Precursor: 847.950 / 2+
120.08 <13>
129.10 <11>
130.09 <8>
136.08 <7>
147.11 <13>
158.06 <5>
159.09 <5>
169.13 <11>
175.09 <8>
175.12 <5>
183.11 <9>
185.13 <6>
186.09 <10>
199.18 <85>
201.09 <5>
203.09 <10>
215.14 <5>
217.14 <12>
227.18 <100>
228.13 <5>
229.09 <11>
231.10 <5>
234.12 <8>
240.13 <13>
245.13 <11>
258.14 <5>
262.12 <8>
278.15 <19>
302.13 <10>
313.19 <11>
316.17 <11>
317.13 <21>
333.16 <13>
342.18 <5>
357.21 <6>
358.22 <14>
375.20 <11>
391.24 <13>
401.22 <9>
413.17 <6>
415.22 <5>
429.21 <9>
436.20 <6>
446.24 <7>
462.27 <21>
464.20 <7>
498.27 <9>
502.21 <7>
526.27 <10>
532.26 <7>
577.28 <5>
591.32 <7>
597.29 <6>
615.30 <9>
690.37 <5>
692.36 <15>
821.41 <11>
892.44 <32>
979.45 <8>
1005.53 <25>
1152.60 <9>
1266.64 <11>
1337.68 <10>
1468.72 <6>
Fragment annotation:
- 120.08: imm(F)
- 129.10: y1-H2O
- 130.09: y1-NH3
- 147.11: y1
- 175.09: internal MA-CO
- 185.13: internal LA
- 186.09: internal AN
- 199.18: a2
- 201.09: internal AQ[Deamidated]
- 203.09: internal MA
- 217.14: internal LM-CO
- 227.18: b2
- 231.10: internal Q[Deamidated]T
- 234.12: internal NF-CO
- 245.13: internal LM
- 262.12: internal NF
- 278.15: y2
- 302.13: internal AQ[Deamidated]T
- 316.17: internal LMA
- 317.13: internal MAN
- 333.16: internal ANF
- 358.22: b3
- 375.20: internal NFL
- 391.24: y3
- 415.22: internal LAQ[Deamidated]T
- 446.24: internal ANFL
- 462.27: y4
- 464.20: internal MANF
- 526.27: b5-NH3
- 591.32: y5
- 692.36: y6
- 821.41: y7
- 892.44: y8
- 1005.53: y9
- 1152.60: y10
- 1266.64: y11
- 1337.68: y12
- 1468.72: y13
Interpretation: ILMANFLAQ[Deamidated]TEALMK - 0.99
Modified residues: deamidation on Q9
Share of listed intensity explained: 76%
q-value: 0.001

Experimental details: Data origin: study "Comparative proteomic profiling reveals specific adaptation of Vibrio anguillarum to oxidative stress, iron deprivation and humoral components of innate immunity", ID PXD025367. Sample conditions: organism: Vibrio anguillarum. Proteins were subjected to digestion with trypsin. Precursors were fragmented using HCD; instrument: Q Exactive.